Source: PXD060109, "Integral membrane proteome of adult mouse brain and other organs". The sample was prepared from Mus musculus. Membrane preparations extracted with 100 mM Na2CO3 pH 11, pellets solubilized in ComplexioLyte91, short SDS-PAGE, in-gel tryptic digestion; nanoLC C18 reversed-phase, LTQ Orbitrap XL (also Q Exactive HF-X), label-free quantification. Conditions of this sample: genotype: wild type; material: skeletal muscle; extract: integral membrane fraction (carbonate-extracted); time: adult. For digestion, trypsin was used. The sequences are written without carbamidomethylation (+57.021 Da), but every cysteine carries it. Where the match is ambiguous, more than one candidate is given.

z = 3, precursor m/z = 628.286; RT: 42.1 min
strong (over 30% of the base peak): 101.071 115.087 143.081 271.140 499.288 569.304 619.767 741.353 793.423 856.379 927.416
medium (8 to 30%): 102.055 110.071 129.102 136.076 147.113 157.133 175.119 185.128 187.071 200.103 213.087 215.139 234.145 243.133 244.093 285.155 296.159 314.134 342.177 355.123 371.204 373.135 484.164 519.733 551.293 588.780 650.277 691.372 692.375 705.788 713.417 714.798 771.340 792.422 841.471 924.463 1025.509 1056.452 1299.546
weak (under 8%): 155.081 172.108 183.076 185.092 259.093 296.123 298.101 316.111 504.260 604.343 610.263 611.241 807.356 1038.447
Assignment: AAQALEGGEEADGDPTHSK
P(correct): 0.99
Other candidates: none
Molecular formula: C76H119N23O33
Calculated monoisotopic mass: 1881.8341 Da
Matched intensity: 69%
Cleavages seen: 13 of 18
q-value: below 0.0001
Protein: Sodium channel protein type 4 subunit alpha (Scn4a, Q9ER60)
Residues: 481-499
Precursor neutral mass: 1881.836 Da
Order not shown by the fragments: G7-E9, G13-D14, P15-T16
Assignments: 101.07 -> imm. Q, 102.06 -> imm. E, 110.07 -> imm. H, 115.09 -> a(2), 129.10 -> y(1)-18, 143.08 -> b(2), 147.11 -> y(1), 157.13 -> AL-28 internal, 172.11 -> AQ-28 internal, 185.09 -> DP-28 internal, 185.13 -> AL internal, 187.07 -> EG internal, 200.10 -> AQ internal, 213.09 -> DP internal, 215.14 -> LE-28 internal, 234.15 -> y(2), 243.13 -> LE internal, 244.09 -> EGG internal, 259.09 -> EE internal, 271.14 -> b(3), 285.16 -> y(5)^2+, 296.12 -> DPT-18 internal, 314.13 -> DPT internal, 342.18 -> b(4), 371.20 -> y(3), 373.14 -> EGGE internal, 519.73 -> y(10)-18^2+, 551.29 -> y(5)-18, 569.30 -> y(5), 650.28 -> y(13)^2+, 705.79 -> y(14)-18^2+, 714.80 -> y(14)^2+, 741.35 -> y(7), 771.34 -> y(15)^2+, 856.38 -> y(8), 927.42 -> y(9), 1038.45 -> y(10)-18, 1056.45 -> y(10), 1299.55 -> y(13)